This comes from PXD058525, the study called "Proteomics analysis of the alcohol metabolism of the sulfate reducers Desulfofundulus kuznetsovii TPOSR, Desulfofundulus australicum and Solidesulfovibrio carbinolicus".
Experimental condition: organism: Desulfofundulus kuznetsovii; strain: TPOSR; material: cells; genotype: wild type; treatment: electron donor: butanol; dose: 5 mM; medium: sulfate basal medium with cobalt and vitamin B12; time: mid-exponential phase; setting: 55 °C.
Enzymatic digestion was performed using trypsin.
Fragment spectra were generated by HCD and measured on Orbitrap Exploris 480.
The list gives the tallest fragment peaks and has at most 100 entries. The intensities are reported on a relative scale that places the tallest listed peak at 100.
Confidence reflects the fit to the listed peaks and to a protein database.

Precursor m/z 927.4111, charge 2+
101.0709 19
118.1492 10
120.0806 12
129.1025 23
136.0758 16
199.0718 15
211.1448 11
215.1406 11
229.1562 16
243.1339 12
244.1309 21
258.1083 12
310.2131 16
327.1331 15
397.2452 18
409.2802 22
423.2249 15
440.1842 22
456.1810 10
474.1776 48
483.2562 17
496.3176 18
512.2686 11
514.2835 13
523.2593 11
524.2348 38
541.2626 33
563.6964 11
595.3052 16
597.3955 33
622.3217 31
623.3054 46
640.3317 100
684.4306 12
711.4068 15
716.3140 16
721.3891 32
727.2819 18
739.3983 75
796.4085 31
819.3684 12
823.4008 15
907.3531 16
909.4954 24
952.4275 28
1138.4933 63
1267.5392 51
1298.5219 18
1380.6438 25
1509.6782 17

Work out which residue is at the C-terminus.
K, lysine.

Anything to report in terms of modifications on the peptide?
Negative.

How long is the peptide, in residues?
Number of residues: 15.

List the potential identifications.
{"DTQELEWEDADVEFK": "99%"}

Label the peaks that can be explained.
ion	m/z
imm(Q)	101.0709
imm(F)	120.0806
y1-H2O	129.1025
b2-H2O	199.0718
b3-H2O	327.1331
y3	423.2249
b4-H2O	456.1810
b4	474.1776
b6	716.3140
y13^2+	819.3684
y8	952.4275
y9	1138.4933
y10	1267.5392
y11	1380.6438
y12	1509.6782

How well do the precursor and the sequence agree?
Theory gives m/z 927.4074; the error is then +4.0 ppm.

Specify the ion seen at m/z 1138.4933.
At m/z 1138.4933 the ion is y9, which denotes the last 9 residues (WEDADVEFK), charge 1+.